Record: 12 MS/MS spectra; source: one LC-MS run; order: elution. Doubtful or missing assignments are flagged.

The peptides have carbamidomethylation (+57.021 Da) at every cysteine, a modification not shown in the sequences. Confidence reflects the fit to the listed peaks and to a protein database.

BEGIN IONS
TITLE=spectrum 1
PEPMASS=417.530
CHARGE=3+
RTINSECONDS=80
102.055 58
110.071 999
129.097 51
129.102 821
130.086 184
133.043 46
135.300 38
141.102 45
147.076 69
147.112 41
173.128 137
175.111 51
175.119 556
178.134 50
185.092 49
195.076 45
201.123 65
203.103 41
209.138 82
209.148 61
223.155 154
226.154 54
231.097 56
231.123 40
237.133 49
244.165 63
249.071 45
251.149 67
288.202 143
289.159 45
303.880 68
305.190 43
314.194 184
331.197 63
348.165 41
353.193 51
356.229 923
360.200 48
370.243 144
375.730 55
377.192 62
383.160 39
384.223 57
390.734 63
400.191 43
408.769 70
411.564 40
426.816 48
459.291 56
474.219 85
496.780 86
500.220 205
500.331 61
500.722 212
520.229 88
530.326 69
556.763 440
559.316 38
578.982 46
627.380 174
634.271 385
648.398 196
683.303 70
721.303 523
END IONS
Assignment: no peptide assigned

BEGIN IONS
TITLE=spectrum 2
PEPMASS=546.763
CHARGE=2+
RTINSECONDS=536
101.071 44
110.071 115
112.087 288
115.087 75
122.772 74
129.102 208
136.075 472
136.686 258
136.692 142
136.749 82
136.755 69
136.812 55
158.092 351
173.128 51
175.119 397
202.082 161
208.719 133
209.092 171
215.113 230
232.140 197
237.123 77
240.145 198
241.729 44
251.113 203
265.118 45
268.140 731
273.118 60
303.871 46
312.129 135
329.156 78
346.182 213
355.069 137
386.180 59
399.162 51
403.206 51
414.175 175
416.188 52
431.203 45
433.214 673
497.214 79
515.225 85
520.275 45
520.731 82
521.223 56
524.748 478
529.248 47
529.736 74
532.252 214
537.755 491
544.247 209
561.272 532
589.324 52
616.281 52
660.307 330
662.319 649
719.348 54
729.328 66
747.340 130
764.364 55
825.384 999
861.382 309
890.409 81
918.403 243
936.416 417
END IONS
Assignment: [Gln->pyro-Glu]-QRYTQSNGR
Probability: 0.99
Alternatives: -
Chemical formula: C44H69N17O16
Marked peaks: 175.119 (y1), 232.140 (y2), 346.182 (y3), 433.214 (y4), 561.272 (y5), 662.319 (y6), 825.384 (y7), 268.140 (b2), 431.203 (b3), 532.252 (b4), 660.307 (b5), 747.340 (b6), 861.382 (b7), 918.403 (b8), 158.092 (y1-NH3), 215.113 (y2-NH3), 329.156 (y3-NH3), 416.188 (y4-NH3), 544.247 (y5-NH3), 251.113 (b2-NH3), 414.175 (b3-NH3), 515.225 (b4-NH3), 729.328 (b6-H2O), 240.145 (a2), 403.206 (a3), 719.348 (a6), 890.409 (a8), 537.755 (precursor-H2O++), 202.082 (int(SN)), 237.123 (int(YT-CO)), 265.118 (int(YT)), 101.071 (Q immonium), 112.087 (R-NH3 immonium), 136.075 (Y immonium)

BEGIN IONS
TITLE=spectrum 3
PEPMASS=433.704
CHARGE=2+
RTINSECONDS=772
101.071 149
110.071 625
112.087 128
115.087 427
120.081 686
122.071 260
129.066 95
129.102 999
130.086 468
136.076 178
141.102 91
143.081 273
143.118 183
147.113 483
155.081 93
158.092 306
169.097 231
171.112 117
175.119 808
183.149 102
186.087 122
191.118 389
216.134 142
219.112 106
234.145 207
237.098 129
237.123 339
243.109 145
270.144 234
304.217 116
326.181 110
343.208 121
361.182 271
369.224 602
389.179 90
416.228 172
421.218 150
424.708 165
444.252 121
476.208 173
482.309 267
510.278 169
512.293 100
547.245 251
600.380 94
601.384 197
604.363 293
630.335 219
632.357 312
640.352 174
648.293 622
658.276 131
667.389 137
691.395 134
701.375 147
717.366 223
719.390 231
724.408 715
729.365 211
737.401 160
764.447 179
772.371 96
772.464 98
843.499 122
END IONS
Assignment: unassigned

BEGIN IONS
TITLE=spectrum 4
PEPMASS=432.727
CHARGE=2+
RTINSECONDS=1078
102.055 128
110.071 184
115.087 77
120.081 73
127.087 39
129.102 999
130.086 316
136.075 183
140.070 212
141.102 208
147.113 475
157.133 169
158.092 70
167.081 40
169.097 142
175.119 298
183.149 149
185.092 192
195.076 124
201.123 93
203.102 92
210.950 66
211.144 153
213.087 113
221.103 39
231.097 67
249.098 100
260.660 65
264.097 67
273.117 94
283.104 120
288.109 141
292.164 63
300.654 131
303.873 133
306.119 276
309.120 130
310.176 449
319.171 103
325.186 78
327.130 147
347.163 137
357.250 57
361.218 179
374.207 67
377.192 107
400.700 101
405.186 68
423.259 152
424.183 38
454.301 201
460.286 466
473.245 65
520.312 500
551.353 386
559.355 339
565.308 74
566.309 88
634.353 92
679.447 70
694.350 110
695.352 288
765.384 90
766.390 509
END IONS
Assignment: ETNPLYK
Probability: 0.90
Alternatives: -
Chemical formula: C39H61N9O13
Marked peaks: 147.113 (y1), 310.176 (y2), 423.259 (y3), 520.312 (y4), 260.660 (y4++), 634.353 (y5), 231.097 (b2), 129.102 (y1-H2O), 130.086 (y1-NH3), 292.164 (y2-H2O), 213.087 (b2-H2O), 327.130 (b3-H2O), 424.183 (b4-H2O), 102.055 (a1), 203.102 (a2), 325.186 (int(NPL)), 374.207 (int(PLY)), 136.075 (Y immonium)

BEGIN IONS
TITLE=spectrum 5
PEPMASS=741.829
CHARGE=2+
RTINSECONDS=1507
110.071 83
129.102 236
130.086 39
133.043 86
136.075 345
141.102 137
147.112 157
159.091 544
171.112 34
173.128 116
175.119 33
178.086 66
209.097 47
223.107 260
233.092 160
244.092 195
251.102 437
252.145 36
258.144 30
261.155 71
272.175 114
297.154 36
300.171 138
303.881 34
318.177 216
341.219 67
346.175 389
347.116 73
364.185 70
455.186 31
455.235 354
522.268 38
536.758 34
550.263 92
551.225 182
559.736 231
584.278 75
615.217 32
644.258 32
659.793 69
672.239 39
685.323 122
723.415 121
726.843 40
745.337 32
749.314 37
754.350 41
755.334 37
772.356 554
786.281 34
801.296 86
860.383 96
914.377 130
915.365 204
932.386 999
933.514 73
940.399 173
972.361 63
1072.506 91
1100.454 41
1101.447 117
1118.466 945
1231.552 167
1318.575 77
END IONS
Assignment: no confident match

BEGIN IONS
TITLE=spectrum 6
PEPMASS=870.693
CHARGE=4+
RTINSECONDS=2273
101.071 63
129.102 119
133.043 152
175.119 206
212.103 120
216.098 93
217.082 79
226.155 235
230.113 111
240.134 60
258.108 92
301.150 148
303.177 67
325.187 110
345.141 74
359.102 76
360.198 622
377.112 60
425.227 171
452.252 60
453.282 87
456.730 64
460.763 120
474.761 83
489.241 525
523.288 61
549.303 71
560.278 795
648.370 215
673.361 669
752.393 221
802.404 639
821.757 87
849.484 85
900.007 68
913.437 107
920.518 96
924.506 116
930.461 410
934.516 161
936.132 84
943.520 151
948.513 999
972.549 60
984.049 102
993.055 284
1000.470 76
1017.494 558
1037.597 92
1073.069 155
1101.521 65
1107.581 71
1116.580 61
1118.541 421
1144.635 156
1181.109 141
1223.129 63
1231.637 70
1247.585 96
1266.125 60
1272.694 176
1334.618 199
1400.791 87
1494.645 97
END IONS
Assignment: unassigned

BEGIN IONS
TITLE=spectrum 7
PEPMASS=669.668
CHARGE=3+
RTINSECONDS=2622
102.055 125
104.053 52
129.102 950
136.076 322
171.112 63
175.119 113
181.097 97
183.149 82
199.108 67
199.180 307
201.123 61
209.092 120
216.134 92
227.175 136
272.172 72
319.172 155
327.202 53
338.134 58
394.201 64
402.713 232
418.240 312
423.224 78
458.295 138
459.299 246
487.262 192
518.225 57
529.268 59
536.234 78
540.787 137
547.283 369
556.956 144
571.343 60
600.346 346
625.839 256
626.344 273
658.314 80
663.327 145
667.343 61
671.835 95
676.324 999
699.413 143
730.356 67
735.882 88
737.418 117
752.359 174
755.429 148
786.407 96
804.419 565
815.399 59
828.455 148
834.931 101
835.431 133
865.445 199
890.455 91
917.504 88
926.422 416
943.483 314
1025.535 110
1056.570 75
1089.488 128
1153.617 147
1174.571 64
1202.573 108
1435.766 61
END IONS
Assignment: not identified
Several fragments fit a peptide of similar m/z: LLSKEPSPPIDEVINTPR (3+, m/z 669.04): 175.119 (y1), 227.175 (b2), 272.172 (y2), 487.262 (y4), 571.343 (b5), 600.346 (y5), 699.413 (y6), 755.429 (b7), 828.455 (y7), 943.483 (y8), 1056.570 (y9), 1153.617 (y10)

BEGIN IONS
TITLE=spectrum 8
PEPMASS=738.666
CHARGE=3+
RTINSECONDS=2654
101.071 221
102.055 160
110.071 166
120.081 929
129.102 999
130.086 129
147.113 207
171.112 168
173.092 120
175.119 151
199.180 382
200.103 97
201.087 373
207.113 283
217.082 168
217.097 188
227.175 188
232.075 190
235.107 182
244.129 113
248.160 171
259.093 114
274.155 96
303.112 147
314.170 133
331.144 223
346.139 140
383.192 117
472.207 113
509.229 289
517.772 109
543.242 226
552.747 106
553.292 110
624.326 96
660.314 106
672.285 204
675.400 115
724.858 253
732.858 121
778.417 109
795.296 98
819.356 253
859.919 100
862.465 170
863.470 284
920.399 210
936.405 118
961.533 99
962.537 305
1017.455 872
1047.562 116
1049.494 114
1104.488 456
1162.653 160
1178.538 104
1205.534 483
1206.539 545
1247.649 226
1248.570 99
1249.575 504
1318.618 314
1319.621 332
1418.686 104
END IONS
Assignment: not identified

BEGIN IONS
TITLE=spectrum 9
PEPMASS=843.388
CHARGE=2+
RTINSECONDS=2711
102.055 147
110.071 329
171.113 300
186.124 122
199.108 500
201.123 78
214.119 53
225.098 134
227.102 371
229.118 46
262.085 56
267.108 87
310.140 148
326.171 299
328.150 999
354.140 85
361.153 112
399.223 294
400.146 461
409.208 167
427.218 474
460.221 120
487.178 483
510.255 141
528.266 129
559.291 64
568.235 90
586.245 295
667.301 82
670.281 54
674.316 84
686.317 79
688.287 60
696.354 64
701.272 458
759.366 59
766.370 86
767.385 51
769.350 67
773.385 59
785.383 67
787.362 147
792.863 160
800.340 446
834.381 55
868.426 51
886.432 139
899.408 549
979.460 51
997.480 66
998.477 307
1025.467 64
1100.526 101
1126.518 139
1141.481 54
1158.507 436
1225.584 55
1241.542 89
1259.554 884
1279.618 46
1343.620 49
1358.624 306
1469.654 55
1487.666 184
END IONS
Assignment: unassigned

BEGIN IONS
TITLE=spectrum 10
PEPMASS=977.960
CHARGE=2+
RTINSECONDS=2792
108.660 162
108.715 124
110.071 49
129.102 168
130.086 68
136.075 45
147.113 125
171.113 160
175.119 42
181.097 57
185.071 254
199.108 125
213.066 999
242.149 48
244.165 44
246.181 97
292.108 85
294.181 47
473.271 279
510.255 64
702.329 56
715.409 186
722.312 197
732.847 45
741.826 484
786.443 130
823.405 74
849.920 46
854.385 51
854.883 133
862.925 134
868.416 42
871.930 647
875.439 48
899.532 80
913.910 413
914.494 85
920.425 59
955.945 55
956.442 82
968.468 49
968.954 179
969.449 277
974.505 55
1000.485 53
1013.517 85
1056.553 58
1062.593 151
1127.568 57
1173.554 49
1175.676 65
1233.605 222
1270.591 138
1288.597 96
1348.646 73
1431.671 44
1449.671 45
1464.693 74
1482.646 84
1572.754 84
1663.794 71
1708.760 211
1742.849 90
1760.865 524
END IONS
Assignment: unknown

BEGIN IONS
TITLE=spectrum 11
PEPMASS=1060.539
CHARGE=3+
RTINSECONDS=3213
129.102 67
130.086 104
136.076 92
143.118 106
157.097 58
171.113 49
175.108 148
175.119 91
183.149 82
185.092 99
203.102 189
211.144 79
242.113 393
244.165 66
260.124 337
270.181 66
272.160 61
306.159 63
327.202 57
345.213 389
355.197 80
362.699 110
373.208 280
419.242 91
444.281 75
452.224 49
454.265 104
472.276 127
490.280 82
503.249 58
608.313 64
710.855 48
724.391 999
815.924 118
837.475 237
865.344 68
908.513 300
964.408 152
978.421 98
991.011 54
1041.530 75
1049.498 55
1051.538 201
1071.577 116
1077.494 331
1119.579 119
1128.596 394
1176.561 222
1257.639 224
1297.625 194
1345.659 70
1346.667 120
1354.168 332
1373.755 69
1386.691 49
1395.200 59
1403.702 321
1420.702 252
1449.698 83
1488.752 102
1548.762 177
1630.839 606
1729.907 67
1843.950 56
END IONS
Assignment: no confident match

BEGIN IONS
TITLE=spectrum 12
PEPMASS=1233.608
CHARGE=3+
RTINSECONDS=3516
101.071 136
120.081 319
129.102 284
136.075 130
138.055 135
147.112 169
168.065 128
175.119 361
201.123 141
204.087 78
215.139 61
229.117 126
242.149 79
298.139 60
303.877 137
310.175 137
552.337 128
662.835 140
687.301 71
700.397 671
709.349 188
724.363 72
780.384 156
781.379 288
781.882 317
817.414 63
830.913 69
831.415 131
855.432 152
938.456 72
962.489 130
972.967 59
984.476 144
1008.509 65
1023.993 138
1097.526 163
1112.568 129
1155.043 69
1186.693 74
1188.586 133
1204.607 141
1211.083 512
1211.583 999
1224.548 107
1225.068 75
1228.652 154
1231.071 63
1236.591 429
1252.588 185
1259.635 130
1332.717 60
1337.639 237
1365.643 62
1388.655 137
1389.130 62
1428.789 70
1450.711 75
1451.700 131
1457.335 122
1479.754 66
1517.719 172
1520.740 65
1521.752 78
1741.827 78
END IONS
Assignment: no peptide assigned

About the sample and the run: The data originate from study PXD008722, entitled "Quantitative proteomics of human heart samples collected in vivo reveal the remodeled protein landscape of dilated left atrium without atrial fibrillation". The sample comes from Homo sapiens. Conditions of this sample: material: right atrium biopsy; clinical group: mitral valve regurgitation; fraction: 4. Cleavage enzyme: trypsin. Instrument: Q Exactive (fragmentation by HCD).